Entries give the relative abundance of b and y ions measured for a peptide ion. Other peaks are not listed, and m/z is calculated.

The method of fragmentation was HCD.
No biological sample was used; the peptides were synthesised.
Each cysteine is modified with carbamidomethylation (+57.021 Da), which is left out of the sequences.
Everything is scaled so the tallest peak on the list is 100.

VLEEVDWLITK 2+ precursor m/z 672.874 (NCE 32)
147.113 | 13.0% y1
213.160 | 83.0% b2
248.160 | 29.0% y2
342.202 | 18.0% b3
361.245 | 29.0% y3
437.755 | 4.0% y7^2
471.245 | 12.0% b4
474.329 | 25.0% y4
660.408 | 24.0% y5
775.435 | 38.0% y6
874.503 | 35.0% y7
1003.546 | 48.0% y8
1132.589 | 100.0% y9
1245.672 | 14.0% y10

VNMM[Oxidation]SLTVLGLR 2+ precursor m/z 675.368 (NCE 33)
175.119 | 16.0% y1
214.119 | 51.0% b2
288.203 | 7.0% y2
345.159 | 11.0% b3
345.224 | 30.0% y3
458.309 | 26.0% y4
492.194 | 3.0% b4
503.292 | 4.0% y9^2
557.377 | 20.0% y5
568.812 | 7.0% y10^2
625.833 | 4.0% y11^2
658.425 | 60.0% y6
771.509 | 32.0% y7
858.541 | 100.0% y8
1005.576 | 19.0% y9
1136.617 | 22.0% y10

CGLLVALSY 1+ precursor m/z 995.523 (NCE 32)
182.081 | 2.0% y1
218.059 | 16.0% b2
269.113 | 5.0% y2
331.143 | 100.0% b3
382.197 | 1.0% y3
444.228 | 34.0% b4
543.296 | 9.0% b5
614.333 | 12.0% b6
727.417 | 1.0% b7

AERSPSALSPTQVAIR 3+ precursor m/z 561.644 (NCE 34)
175.119 | 10.0% y1
201.087 | 2.0% b2
288.203 | 3.0% y2
314.656 | 2.0% b6^2
344.211 | 1.0% y6^2
350.175 | 6.0% b7^2
357.188 | 4.0% b3
359.240 | 14.0% y3
392.737 | 31.0% y7^2
406.717 | 5.0% b8^2
436.253 | 5.0% y8^2
444.220 | 3.0% b4
450.233 | 6.0% b9^2
458.309 | 19.0% y4
586.367 | 27.0% y5
628.305 | 11.0% b6
687.415 | 34.0% y6
699.342 | 69.0% b7
784.468 | 100.0% y7
812.426 | 31.0% b8
871.500 | 40.0% y8
899.458 | 27.0% b9
984.584 | 2.0% y9

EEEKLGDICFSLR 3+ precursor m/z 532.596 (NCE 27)
175.119 | 4.0% y1
259.092 | 3.0% b2
261.655 | 7.0% y4^2
288.203 | 6.0% y2
341.671 | 23.0% y5^2
375.235 | 39.0% y3
398.213 | 5.0% y6^2
522.303 | 100.0% y4
540.779 | 2.0% y9^2
604.826 | 7.0% y10^2
669.348 | 15.0% y11^2
682.334 | 73.0% y5
733.869 | 2.0% y12^2
795.418 | 4.0% y6
910.445 | 2.0% y7
914.447 | 4.0% b8
967.467 | 4.0% y8
1080.551 | 2.0% y9

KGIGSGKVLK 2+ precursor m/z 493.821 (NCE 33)
147.113 | 81.2% y1
186.124 | 37.5% b2
260.197 | 41.7% y2
299.208 | 16.7% b3
356.229 | 4.2% b4
359.265 | 10.4% y3
401.263 | 4.2% y8^2
420.769 | 10.4% b9^2
443.261 | 12.5% b5
500.283 | 18.8% b6
544.382 | 4.2% y5
628.378 | 33.3% b7
631.414 | 10.4% y6
688.435 | 66.7% y7
727.446 | 27.1% b8
801.519 | 25.0% y8
840.530 | 35.4% b9
858.541 | 100.0% y9

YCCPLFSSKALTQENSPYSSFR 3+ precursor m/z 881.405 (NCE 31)
175.119 | 43.0% y1
324.101 | 100.0% b2
378.687 | 13.0% y6^2
409.219 | 9.0% y3
484.132 | 32.0% b3
496.251 | 23.0% y4
659.315 | 13.0% y5
756.367 | 82.0% y6
843.400 | 39.0% y7
857.923 | 12.0% y15^2
901.439 | 16.0% y16^2
957.442 | 51.0% y8
974.974 | 31.0% y17^2
1031.516 | 11.0% y18^2
1080.042 | 65.0% y19^2
1086.485 | 34.0% y9
1160.057 | 22.0% y20^2
1214.544 | 27.0% y10
1315.591 | 27.0% y11
1428.675 | 27.0% y12
1499.713 | 25.0% y13
1627.807 | 11.0% y14

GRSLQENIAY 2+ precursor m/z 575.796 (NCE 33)
182.081 | 46.0% y1
214.130 | 1.0% b2
253.118 | 28.0% y2
271.656 | 3.0% b5^2
301.162 | 1.0% b3
336.177 | 5.0% b6^2
393.199 | 19.0% b7^2
414.246 | 6.0% b4
449.741 | 18.0% b8^2
485.259 | 1.0% b9^2
542.305 | 17.0% b5
671.347 | 19.0% b6
785.390 | 100.0% b7
898.474 | 43.0% b8
969.511 | 26.0% b9

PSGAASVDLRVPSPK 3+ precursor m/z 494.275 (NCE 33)
147.113 | 28.0% y1
185.092 | 36.0% b2
242.114 | 24.0% b3
244.166 | 100.0% y2
313.151 | 22.0% b4
331.198 | 14.0% y3
384.188 | 18.0% b5
398.756 | 90.0% y7^2
428.250 | 21.0% y4
456.269 | 2.0% y8^2
471.220 | 7.0% b6
477.754 | 7.0% b10^2
505.803 | 5.0% y9^2
549.319 | 28.0% y10^2
584.838 | 40.0% y11^2
619.330 | 11.0% b13^2
620.356 | 20.0% y12^2
648.867 | 53.0% y13^2
685.315 | 11.0% b8
692.383 | 98.0% y14^2
796.504 | 52.0% y7
911.531 | 62.0% y8
1010.599 | 28.0% y9
1053.569 | 18.0% b11
1097.631 | 45.0% y10
1150.621 | 2.0% b12
1168.668 | 16.0% y11

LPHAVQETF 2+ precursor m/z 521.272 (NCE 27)
166.086 | 100.0% y1
211.144 | 3.0% b2
267.134 | 62.0% y2
323.687 | 5.0% b6^2
348.203 | 6.0% b3
388.208 | 12.0% b7^2
396.177 | 3.0% y3
419.240 | 10.0% b4
438.732 | 26.0% b8^2
518.309 | 26.0% b5
524.235 | 3.0% y4
646.367 | 31.0% b6
775.410 | 76.0% b7
831.400 | 2.0% y7
876.457 | 53.0% b8
928.452 | 3.0% y8

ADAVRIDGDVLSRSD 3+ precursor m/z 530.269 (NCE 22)
134.045 | 3.0% y1
187.071 | 28.0% b2
221.077 | 3.0% y2
258.108 | 8.0% b3
289.151 | 30.0% y5^2
338.685 | 12.0% y6^2
357.177 | 3.0% b4
371.198 | 3.0% b7^2
377.178 | 6.0% y3
396.198 | 1.0% y7^2
424.709 | 1.0% y8^2
457.222 | 23.0% b9^2
464.210 | 88.0% y4
506.757 | 26.0% b10^2
513.278 | 3.0% b5
563.299 | 8.0% b11^2
577.294 | 100.0% y5
606.815 | 2.0% b12^2
616.815 | 15.0% y11^2
626.362 | 2.0% b6
666.349 | 26.0% y12^2
676.362 | 10.0% y6
684.865 | 5.0% b13^2
701.868 | 86.0% y13^2
728.381 | 4.0% b14^2
741.389 | 3.0% b7
759.381 | 22.0% y14^2
791.389 | 1.0% y7
798.410 | 3.0% b8
848.411 | 4.0% y8
913.437 | 44.0% b9
1012.506 | 28.0% b10

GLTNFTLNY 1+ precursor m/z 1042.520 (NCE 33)
171.113 | 37.7% b2
272.160 | 41.8% b3
296.124 | 59.2% y2
386.203 | 54.1% b4
533.272 | 100.0% b5
634.320 | 66.3% b6
747.404 | 31.6% b7